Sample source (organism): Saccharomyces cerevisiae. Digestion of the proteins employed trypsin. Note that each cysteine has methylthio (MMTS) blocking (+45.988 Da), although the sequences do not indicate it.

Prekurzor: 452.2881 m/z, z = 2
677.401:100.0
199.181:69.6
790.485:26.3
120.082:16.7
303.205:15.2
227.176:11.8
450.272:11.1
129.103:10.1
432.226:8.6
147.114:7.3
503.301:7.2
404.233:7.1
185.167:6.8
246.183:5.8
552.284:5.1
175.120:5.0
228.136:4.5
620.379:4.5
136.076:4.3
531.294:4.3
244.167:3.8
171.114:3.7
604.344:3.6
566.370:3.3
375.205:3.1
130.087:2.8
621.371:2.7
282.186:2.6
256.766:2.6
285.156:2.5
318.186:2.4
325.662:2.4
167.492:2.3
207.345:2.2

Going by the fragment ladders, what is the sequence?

With a charge of 2+, the precursor at m/z 452.2881 amounts to 902.562 Da as a neutral molecule.

y-ion series, C-terminus onward, starting at 19.018 (water plus a proton):
y1 147.114: +128.096 = K
y2 246.183: +99.069 = V
y3 303.205: +57.022 = G
y4 450.272: +147.067 = F
y6 620.379: +170.107 = a gap consistent with A + V, or G + L/I
y7 677.401: +57.022 = G
y8 790.485: +113.084 = L/I
The gap from the last y ion to the whole peptide (MH+) is 113.08, which corresponds to L/I

So far the sequence reads LLG[170.107 Da]FGVK, with masses in place of the unread parts. L is written for L/I.

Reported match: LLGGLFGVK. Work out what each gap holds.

170.107: GL, 170.106 by calculation
Total: 902.559 Da calculated, 902.562 Da from the precursor.

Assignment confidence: 99%
Ion assignments: 147.114 is y_1, 246.183 is y_2, 303.205 is y_3, 450.272 is y_4, 282.186 is y_5^2, 620.379 is y_6, 677.401 is y_7, 790.485 is y_8, 227.176 is b_2, 129.103 is y_1-H2O, 130.087 is y_1-NH3, 199.181 is a_2, 171.114 is LG internal, 228.136 is LGG internal, 375.205 is GGLF internal, 120.082 is imm(F)